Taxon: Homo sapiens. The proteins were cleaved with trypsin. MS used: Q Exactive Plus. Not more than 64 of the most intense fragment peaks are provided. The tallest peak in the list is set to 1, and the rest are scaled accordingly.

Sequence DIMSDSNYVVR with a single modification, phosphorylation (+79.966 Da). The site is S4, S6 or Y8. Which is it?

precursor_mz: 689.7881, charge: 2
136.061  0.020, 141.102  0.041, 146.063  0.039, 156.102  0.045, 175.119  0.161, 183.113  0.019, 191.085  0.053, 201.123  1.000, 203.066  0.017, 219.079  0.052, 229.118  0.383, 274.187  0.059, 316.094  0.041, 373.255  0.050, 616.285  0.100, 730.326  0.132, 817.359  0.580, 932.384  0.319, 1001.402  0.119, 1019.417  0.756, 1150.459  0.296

With the modification at Y8, the peptide reads DIMSDSNY(ph)VVR. With the modification on Y8 there is a fit to y4 at 616.285 and y5 at 730.326; with it on S6 there is not. What is seen for y5 at 730.326, y6 at 817.359 and y7 at 932.384 fits Y8 and does not fit S4.

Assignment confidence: firm
Explained peaks: {"175.119": "y1", "191.085": "internal MS-CO", "201.123": "a2", "203.066": "internal SD", "219.079": "internal MS", "229.118": "b2", "274.187": "y2", "373.255": "y3", "616.285": "y4", "730.326": "y5", "817.359": "y6", "932.384": "y7", "1001.402": "y8-H2O", "1019.417": "y8", "1150.459": "y9"}